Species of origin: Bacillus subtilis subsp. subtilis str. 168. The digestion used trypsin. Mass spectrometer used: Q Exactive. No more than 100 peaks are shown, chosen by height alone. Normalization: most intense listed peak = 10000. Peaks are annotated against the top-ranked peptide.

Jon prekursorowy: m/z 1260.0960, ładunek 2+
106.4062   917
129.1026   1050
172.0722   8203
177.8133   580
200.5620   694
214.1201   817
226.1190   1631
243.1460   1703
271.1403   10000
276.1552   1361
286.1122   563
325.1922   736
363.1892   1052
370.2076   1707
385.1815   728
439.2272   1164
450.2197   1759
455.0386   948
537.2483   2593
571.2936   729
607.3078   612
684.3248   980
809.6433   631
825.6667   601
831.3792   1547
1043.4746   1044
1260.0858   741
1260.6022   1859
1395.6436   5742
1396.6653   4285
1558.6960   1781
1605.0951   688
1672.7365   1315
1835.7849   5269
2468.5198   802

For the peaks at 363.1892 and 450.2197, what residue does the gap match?
The separation is 87.0305, consistent with serine (S) at residue mass 87.0320.

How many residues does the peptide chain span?
The peptide has 22 residues.

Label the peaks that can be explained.
ion	m/z
y(2) +EK	276.16
y(3) +S	363.19
y(4) +S	450.22
y(5) +S	537.25
y(6) +F	684.32
y(7) +F	831.38
y(12)	1395.64
y(13) +Y	1558.70
y(14) +N	1672.74
b(2) +GN	172.07
b(3) +V	271.14
b(4) +V	370.21
b(6) +NS	571.29
y(1)-H2O	129.10
y(9)-NH3	1043.47
a(3)	243.15
int. NV	214.12

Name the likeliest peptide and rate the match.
{"GNVVNSIYNYPTHQTFFSSSEK": "99%"}